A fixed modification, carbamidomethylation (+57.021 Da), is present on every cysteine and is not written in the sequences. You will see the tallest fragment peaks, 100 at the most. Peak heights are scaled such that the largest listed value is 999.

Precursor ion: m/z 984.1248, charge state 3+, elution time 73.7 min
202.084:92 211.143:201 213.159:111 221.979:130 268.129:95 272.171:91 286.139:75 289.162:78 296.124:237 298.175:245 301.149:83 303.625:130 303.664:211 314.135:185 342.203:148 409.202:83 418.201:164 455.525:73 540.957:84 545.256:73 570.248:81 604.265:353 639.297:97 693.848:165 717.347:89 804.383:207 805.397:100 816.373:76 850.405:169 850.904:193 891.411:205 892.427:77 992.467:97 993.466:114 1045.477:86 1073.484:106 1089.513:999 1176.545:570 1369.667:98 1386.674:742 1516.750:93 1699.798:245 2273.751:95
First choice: NSVDTATSSSLSTPSEPLSPTSSLGEERN (probable)
Modifications: none; Molecular formula: C119H196N34O53; Precursor mass error: -5.5 ppm; Bond coverage: 13 of 28; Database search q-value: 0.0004; Taxon: Homo sapiens; Stretches of unproven order: N1-S2, D4-T13, P14-E16, P17-L18, G25-E26, R28-N29
Interpreted peaks:
* 289.162 = y(2)
* 418.201 = y(3)
* 604.265 = y(5)
* 717.347 = y(6)
* 804.383 = y(7)
* 891.411 = y(8)
* 992.467 = y(9)
* 1089.513 = y(10)
* 545.256 = y(10)^2
* 1176.545 = y(11)
* 1386.674 = y(13)
* 693.848 = y(13)^2
* 1699.798 = y(16)
* 850.405 = y(16)^2
* 202.084 = b(2)
* 301.149 = b(3)
* 1369.667 = y(13)-NH3
* 892.427 = y(17)-NH3^2
* 570.248 = b(6)-H2O
* 1045.477 = b(11)-H2O
* 211.143 = internal-PL
* 268.129 = internal-STP-H2O
* 286.139 = internal-STP
* 296.124 = internal-PSE-H2O
* 298.175 = internal-PLS
* 314.135 = internal-PSE
* 850.904 = y(16)^2 M+1
* 993.466 = y(9) M+1

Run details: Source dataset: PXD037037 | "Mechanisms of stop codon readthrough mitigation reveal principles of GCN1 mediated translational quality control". The study covers Caenorhabditis elegans and Homo sapiens. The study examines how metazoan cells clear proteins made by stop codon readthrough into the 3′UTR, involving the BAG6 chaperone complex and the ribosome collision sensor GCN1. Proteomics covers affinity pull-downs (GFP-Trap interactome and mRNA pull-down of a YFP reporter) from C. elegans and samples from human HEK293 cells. Proteolysis was carried out with trypsin. How were the spectra acquired? On Q Exactive HF, using HCD.